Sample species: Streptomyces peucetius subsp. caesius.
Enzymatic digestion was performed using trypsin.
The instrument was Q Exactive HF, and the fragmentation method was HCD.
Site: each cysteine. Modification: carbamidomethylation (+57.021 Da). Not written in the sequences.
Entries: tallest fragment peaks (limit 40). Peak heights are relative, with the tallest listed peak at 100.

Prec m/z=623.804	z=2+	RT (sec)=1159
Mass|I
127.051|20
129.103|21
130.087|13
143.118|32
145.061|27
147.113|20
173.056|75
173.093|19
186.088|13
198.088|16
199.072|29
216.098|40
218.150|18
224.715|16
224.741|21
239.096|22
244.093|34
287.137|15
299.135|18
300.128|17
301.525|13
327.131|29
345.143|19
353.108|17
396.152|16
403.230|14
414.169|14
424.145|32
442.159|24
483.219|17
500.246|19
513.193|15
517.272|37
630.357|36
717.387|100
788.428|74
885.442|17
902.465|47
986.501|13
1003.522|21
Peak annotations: 147.113 is y1 +K | 218.150 is y2 +A | 403.230 is y4 +NA | 517.272 is y5 +N | 630.357 is y6 +I | 717.387 is y7 +S | 788.428 is y8 +A | 902.465 is y9 +N | 1003.522 is y10 +T | 173.056 is b2 +N(deam)G | 244.093 is b3 +A | 345.143 is b4 +T | 129.103 is y1-H2O | 130.087 is y1-NH3 | 500.246 is y5-NH3 | 885.442 is y9-NH3 | 986.501 is y10-NH3 | 327.131 is b4-H2O | 442.159 is b5-NH3 | 513.193 is b6-NH3 | 145.061 is a2 | 216.098 is a3 | 173.093 is int AT | 186.088 is int NA | 287.137 is int ATN | 300.128 is int NNA
Putative peptide: N(deam)GATNASINNAAK
How sure: secure
Alternatives: none
Modified residues: deamidation on N1 | Monoisotopic mass: 1245.5949 Da | Cleavages seen: 10 of 12 | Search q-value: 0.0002 | Source protein: Ig-like domain-containing protein (OGH68_23120, A0ABY6IAQ6) | Residues: 71-83 | Species: Streptomyces peucetius